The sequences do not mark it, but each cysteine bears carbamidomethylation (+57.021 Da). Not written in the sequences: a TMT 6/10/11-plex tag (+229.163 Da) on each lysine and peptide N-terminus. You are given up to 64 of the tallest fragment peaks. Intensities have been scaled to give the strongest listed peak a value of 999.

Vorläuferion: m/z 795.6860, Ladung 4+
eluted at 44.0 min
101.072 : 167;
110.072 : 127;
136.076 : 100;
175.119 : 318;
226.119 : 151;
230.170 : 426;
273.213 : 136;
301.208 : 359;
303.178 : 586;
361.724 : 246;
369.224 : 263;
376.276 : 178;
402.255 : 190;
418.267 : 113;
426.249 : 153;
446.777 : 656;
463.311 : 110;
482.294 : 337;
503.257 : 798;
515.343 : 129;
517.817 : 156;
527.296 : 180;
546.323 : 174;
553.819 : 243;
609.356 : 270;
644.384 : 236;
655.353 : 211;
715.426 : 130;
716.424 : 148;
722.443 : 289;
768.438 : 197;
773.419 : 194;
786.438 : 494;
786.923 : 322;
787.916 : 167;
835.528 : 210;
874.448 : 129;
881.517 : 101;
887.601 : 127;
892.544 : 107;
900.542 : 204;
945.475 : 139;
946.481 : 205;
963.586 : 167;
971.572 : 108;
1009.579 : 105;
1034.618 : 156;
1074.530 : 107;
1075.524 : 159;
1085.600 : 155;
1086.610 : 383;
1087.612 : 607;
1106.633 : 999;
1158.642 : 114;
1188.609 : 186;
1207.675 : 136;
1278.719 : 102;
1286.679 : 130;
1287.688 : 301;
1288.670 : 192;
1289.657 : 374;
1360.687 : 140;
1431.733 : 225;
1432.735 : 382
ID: HELLLGAAGSGPGAGQQQATPGALLQTGPPR [99%]
Elemental formula: C135[13C]4H228N41[15N]O43 | Explained intensity: 44% | Observed mass: 3178.715 Da | Order not shown by the fragments: H1-L3, S10-Q18, G22-A23
Explained peaks: y1 at 175.119; y3 at 369.224; y4 at 426.249; y5 at 527.296; y6 at 655.353; y7 at 768.438; y8 at 881.517; y10 at 1009.579; y11 at 1106.633; y11²⁺ at 553.819; y12 at 1207.675; y13 at 1278.719; b3 at 609.356; b4 at 722.443; b4²⁺ at 361.724; b5 at 835.528; b5²⁺ at 418.267; b6 at 892.544; b6²⁺ at 446.777; b7 at 963.586; b7²⁺ at 482.294; b8 at 1034.618; b8²⁺ at 517.817; b9²⁺ at 546.323; internal-PGA at 226.119; Imm-Q at 101.072; Imm-H at 110.072; intact tag at 230.170
Probable co-eluting peptide: ATLEAAIADAEQR, charge 2, m/z 794.43; its peaks: y2 at 303.178; b2 at 402.255; y4 at 503.257; b3 at 515.343; b4 at 644.384; b9 at 1085.600

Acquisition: Source organism: Rattus norvegicus. Sample conditions: material: adenohypophysis; multiplexed conditions: negative control and GnRH (gonadorelin) treated. The digestion used trypsin. Spectra were recorded on Q Exactive HF using HCD fragmentation.